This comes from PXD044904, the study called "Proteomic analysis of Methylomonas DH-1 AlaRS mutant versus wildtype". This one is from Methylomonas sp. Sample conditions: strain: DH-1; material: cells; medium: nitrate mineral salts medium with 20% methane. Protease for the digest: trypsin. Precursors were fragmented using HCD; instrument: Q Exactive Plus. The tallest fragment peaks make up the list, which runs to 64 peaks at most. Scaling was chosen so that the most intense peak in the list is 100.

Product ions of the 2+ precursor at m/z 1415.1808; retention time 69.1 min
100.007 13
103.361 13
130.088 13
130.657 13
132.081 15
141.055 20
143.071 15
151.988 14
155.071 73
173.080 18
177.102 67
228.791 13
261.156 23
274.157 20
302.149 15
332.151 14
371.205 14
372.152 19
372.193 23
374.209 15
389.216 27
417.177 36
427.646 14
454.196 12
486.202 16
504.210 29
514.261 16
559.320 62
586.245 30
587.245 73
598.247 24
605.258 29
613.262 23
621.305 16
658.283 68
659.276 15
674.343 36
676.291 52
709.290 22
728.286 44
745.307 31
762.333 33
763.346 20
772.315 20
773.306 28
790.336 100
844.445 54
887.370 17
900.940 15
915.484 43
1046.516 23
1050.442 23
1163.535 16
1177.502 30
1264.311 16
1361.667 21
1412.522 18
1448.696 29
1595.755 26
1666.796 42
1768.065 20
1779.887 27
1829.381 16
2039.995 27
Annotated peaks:
- 261.156: y2
- 389.216: y3
- 559.320: y5
- 674.343: y6
- 844.445: y8
- 915.484: y9
- 1046.516: y10
- 1361.667: y13
- 1448.696: y14
- 1595.755: y15
- 1666.796: y16
- 1779.887: y17
- 2039.995: y19
- 302.149: b2
- 417.177: b3
- 504.210: b4
- 605.258: b5
- 676.291: b6
- 790.336: b7
- 887.370: b8
- 1050.442: b9
- 1163.535: b10
- 130.088: y1-NH3
- 371.205: y3-H2O
- 372.193: y3-NH3
- 486.202: b4-H2O
- 587.245: b5-H2O
- 658.283: b6-H2O
- 772.315: b7-H2O
- 773.306: b7-NH3
- 177.102: a1
- 274.157: a2
- 762.333: a7
- 586.245: internal PDSTAN
Possible sequences: {"(+57.02)-FPDSTANPYLAFSAMLMAGLDGIQNK": "medium"}
Precursor neutral mass: 2828.347 Da